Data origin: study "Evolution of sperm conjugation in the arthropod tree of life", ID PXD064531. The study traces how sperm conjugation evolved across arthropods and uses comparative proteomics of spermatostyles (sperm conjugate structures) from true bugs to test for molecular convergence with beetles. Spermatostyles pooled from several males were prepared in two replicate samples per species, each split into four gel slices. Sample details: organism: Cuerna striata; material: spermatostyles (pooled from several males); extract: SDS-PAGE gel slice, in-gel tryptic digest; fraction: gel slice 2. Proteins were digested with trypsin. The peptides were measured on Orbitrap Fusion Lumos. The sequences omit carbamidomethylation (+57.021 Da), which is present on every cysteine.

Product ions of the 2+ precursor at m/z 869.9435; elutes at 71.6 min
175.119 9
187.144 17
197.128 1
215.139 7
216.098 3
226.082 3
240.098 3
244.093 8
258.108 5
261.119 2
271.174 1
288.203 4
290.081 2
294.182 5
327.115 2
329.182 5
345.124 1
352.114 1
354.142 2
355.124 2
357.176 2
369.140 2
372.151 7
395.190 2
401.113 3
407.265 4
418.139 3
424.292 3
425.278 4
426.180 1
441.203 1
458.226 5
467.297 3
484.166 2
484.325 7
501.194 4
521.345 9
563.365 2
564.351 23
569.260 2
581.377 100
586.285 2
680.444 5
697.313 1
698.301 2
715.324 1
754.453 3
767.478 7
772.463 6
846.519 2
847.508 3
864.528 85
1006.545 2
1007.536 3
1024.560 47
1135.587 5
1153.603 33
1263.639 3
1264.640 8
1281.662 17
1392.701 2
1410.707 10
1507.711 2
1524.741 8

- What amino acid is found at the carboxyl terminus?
  R (arginine).

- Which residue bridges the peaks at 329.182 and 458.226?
  The match is glutamate (E): gap 129.044, residue mass 129.043.

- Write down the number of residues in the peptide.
  15 residues.

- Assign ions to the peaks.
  [(175.119, "y1 +R"), (288.203, "y2 +L"), (484.325, "y4 +PV"), (581.377, "y5 +P"), (680.444, "y6 +V"), (767.478, "y7 +S"), (864.528, "y8 +P"), (1024.560, "y9 +C"), (1153.603, "y10 +E"), (1281.662, "y11 +Q"), (1410.707, "y12 +E"), (1524.741, "y13 +N"), (215.139, "b2 +TL"), (329.182, "b3 +N"), (458.226, "b4 +E"), (586.285, "b5 +Q"), (715.324, "b6 +E"), (271.174, "y2-NH3"), (467.297, "y4-NH3"), (564.351, "y5-NH3"), (846.519, "y8-H2O"), (847.508, "y8-NH3"), (1006.545, "y9-H2O"), (1007.536, "y9-NH3"), (1135.587, "y10-H2O"), (1263.639, "y11-H2O"), (1264.640, "y11-NH3"), (1392.701, "y12-H2O"), (1507.711, "y13-NH3"), (197.128, "b2-H2O"), (441.203, "b4-NH3"), (569.260, "b5-NH3"), (697.313, "b6-H2O"), (698.301, "b6-NH3"), (187.144, "a2"), (216.098, "internal-NE-CO"), (226.082, "internal-NE-H2O"), (240.098, "internal-EQ-H2O"), (244.093, "internal-NE"), (258.108, "internal-EQ"), (290.081, "internal-EC"), (294.182, "internal-VPP"), (327.115, "internal-CPS-H2O"), (345.124, "internal-CPS"), (354.142, "internal-NEQ-H2O"), (357.176, "internal-LNE"), (372.151, "internal-NEQ"), (407.265, "internal-PPVL"), (418.139, "internal-QEC"), (501.194, "internal-NEQE")]

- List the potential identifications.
  TLNEQECPSVPPVLR
Estimated confidence: 99%
Lower-ranked matches: none found